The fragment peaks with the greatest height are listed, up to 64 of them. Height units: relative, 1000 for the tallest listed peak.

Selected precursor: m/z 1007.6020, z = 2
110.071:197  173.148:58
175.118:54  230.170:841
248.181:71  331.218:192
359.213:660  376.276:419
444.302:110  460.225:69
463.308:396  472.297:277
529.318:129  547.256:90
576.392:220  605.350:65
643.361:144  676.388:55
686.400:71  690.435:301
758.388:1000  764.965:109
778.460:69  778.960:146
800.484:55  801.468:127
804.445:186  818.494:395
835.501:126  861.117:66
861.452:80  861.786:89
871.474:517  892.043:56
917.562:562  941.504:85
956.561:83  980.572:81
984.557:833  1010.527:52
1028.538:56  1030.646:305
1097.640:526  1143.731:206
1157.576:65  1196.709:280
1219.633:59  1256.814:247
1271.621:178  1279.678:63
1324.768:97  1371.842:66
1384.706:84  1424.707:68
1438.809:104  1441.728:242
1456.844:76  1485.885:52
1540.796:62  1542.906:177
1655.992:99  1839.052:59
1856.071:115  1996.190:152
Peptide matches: {"[+229.1629]-EIGNDLLIVQNLSK[+229.1629]": 0.99}
Modified residues: a TMT 6/10/11-plex tag on the N-terminus and a TMT 6/10/11-plex tag on K14; Formula: C84[13C]8H158N20[15N]2O27; Theoretical neutral mass: 2013.1876 Da; Matched intensity: 75%; Bonds covered: 13 of 13; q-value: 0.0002; Measured neutral mass: 2013.189 Da; Residues whose order the peaks leave open: none
Peak identities:
  376.276 y1
  463.308 y2
  576.392 y3
  690.435 y4
  818.494 y5
  917.562 y6
  1030.646 y7
  1143.731 y8
  1256.814 y9
  1371.842 y10
  1485.885 y11
  1542.906 y12
  1655.992 y13
  359.213 b1
  472.297 b2
  529.318 b3
  643.361 b4
  758.388 b5
  871.474 b6
  984.557 b7
  1097.640 b8
  1196.709 b9
  1324.768 b10
  1438.809 b11
  800.484 y5-H2O
  801.468 y5-NH3
  331.218 a1
  444.302 a2
  956.561 a7
  230.170 whole tag

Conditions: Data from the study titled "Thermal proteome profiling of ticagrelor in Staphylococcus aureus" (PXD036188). The specimen is from Staphylococcus aureus. Sample conditions: tmt mix: ticagrelor doses and temperatures (2D thermal proteome profiling). The proteins underwent trypsin digestion. The mass spectrometer used for acquisition was Q Exactive.